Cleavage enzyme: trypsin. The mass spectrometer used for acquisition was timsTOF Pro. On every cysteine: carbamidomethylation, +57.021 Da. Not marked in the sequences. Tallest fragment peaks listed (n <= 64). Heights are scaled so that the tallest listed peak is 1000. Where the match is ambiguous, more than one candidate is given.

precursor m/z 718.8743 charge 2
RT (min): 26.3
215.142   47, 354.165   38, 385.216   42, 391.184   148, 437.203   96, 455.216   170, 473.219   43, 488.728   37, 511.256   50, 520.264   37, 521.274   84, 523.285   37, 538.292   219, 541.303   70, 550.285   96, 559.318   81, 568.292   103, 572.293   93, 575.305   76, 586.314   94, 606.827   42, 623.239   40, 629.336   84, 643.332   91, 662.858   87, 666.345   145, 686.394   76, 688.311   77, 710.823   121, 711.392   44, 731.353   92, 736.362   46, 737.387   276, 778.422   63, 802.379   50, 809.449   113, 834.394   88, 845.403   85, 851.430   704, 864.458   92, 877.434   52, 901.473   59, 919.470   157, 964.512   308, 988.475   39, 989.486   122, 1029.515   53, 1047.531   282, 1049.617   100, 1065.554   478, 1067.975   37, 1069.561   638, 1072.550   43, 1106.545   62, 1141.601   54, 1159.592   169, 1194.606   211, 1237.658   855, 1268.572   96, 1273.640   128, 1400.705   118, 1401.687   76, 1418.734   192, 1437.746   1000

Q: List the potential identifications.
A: ELETLNAQYLDK
P(correct): 0.99
Not ruled out: none close

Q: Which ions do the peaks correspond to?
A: 851.430 [y7+] | 1065.554 [y9+] | 964.512 [y8+] | 1047.531 [y9-H2O+] | 737.387 [y6+] | 538.292 [y4+] | 1194.606 [y10+] | 455.216 [b4-H2O+] | 666.345 [y5+] | 568.292 [b5-H2O+] | 586.314 [b5+] | 834.394 [y7-NH3+] | 215.142 [a2+] | 473.219 [b4+] | 354.165 [b3-H2O+]

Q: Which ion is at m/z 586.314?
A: That peak, m/z 586.314, is b5+: the first 5 residues (ELETL), charge 1+.

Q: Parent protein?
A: Hook domain-containing protein (AM587_10007740, A0A0W8CD34), residues 356 to 367 (not unique: other genes encoding it, 1).